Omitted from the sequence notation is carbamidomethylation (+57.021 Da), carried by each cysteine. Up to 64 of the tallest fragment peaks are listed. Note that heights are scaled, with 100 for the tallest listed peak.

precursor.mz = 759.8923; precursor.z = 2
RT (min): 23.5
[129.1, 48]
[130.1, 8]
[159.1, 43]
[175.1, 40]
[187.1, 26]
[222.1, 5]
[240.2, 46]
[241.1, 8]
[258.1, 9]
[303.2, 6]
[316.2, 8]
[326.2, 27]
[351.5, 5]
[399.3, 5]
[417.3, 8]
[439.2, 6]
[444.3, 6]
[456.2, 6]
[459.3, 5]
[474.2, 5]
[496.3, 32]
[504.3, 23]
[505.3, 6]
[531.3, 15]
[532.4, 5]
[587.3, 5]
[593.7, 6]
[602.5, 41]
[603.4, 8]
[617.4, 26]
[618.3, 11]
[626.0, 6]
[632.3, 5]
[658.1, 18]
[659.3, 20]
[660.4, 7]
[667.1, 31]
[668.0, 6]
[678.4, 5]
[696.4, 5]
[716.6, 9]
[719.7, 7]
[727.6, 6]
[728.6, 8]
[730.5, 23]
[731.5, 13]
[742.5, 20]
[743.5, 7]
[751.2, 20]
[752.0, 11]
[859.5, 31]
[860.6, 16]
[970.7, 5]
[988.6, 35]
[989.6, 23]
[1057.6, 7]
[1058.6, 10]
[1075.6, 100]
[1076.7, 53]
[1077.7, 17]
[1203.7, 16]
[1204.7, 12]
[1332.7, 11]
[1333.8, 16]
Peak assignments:
175.1 y(1) +R
303.2 y(3) +GA
417.3 y(4) +N
504.3 y(5) +S
617.4 y(6) +L
730.5 y(7) +L
859.5 y(8) +E
988.6 y(9) +E
1075.6 y(10) +S
1203.7 y(11) +K
602.5 y(11)(2+)
1332.7 y(12) +E
667.1 y(12)(2+)
716.6 y(13)(2+) +V
187.1 b(2) +SV
316.2 b(3) +E
444.3 b(4) +K
531.3 b(5) +S
660.4 b(6) +E
399.3 y(4)-H2O
970.7 y(9)-H2O
1057.6 y(10)-H2O
1058.6 y(10)-NH3
658.1 y(12)-H2O(2+)
159.1 a(2)
632.3 a(6)
751.2 precursor-H2O(2+)
505.3 y(5) iso1
532.4 b(5) iso1
618.3 y(6) iso1
731.5 y(7) iso1
860.6 y(8) iso1
989.6 y(9) iso1
1076.7 y(10) iso1
1204.7 y(11) iso1
Candidate sequences: {"SVEKSEELLSNGAR": 0.99}
Mods: none
Chemical formula: C62H107N19O25
Error: +1.0 ppm
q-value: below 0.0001
Protein's organism: Toxoplasma gondii
Order not fixed by the main ion series: G12-A13

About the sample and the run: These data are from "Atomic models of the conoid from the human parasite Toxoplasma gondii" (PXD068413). Material from Toxoplasma gondii was analysed. Cleaved with trypsin. The data come from Orbitrap Eclipse. Fragment tolerance: 0.5 m/z.